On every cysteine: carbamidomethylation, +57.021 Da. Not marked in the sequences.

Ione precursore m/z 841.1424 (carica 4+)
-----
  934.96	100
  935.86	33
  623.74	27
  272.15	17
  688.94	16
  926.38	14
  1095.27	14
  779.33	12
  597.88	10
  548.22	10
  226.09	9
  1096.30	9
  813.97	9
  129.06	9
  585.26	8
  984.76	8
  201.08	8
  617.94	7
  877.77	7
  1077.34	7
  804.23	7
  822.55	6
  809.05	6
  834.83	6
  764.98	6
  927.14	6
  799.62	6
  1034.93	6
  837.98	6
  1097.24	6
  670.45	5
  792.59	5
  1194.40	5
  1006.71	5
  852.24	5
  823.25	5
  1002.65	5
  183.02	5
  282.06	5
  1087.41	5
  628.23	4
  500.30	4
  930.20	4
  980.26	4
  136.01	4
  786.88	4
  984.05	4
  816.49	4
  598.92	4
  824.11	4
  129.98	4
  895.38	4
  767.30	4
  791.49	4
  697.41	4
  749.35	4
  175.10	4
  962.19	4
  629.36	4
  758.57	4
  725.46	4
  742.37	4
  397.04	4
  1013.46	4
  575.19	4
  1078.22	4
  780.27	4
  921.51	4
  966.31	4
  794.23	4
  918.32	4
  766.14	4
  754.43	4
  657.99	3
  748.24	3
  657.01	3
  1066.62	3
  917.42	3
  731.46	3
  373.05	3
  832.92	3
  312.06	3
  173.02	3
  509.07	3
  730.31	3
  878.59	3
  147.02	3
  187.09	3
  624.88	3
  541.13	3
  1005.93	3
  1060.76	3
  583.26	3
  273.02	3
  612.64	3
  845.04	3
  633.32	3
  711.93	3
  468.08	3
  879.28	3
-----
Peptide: EAAEEHVDVDVVTVPQQEQDQYSHQVEPR (confidence 99%)
Calculated monoisotopic mass: 3360.5495 Da; Error: -2.7 ppm; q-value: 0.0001; Organism: Drosophila melanogaster; Neutral mass: 3360.540 Da; Order not fixed by the main ion series: E1-D10, T13-V14, P15-H24, V26-P28
Explained peaks: 136.01 imm. Y, 173.02 a(2), 175.10 y(1), 183.02 b(2)-18, 272.15 y(2) or b(3), 500.30 y(4), 548.22 b(10)^2, 597.88 b(11)^2, 623.74 y(15)^3, 628.23 y(5), 688.94 b(13)-18^2, 926.38 y(15)-17^2 or y(15)-18^2, 934.96 y(15)^2, 1034.93 y(17)^2, 1095.27 b(10), 1096.30 b(10) iso1

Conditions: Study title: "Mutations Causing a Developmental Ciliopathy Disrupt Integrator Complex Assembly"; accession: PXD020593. The study's record names Drosophila melanogaster and Homo sapiens. Digest: trypsin. MS instrument: Orbitrap Fusion. Expect fragment mass errors of up to 0.5 m/z.